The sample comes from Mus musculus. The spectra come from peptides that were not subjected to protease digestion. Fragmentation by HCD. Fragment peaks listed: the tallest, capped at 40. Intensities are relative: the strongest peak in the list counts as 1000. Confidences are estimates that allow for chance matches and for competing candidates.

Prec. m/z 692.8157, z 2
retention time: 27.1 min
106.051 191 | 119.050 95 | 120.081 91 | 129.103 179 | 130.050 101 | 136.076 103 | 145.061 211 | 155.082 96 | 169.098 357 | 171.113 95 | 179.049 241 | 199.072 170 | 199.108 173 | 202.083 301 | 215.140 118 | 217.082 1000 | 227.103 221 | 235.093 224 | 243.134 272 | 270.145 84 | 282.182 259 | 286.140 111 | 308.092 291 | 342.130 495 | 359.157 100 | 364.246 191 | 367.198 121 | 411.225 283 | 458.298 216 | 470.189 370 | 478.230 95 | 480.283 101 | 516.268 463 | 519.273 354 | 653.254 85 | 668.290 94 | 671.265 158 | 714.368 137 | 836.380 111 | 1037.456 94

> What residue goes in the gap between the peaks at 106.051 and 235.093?
The residue matching the gap of 129.042 is glutamate (E), residue mass 129.043.

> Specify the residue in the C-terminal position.
S, serine.

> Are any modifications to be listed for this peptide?
No, nothing to report.

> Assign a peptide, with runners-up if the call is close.
SNPEDQPTPAIES
Certainty: 0.99
Runners-up: none close

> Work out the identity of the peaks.
y1 = 106.051 | b2 = 202.083 | y2-H2O = 217.082 | y2 = 235.093 | int. TPA = 270.145 | int. PAI = 282.182 | int. PED = 342.130 | int. PTPA = 367.198 | int. PAIE = 411.225 | int. PEDQ = 470.189 | int. PTPAI = 480.283 | y5 = 516.268 | b6-H2O = 653.254 | int. PEDQPT = 668.290 | b6 = 671.265 | y7 = 714.368 | b10 = 1037.456

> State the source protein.
Apolipoprotein C-III (Apoc3, P33622), residues 87 to 99.

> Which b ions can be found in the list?
b2, b6 and b10.

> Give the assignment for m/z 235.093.
The peak at m/z 235.093 belongs to y2, i.e. the last 2 residues (ES), charge 1+.

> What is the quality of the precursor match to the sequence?
The m/z should be 692.8150 in theory, so the error is +1.0 ppm.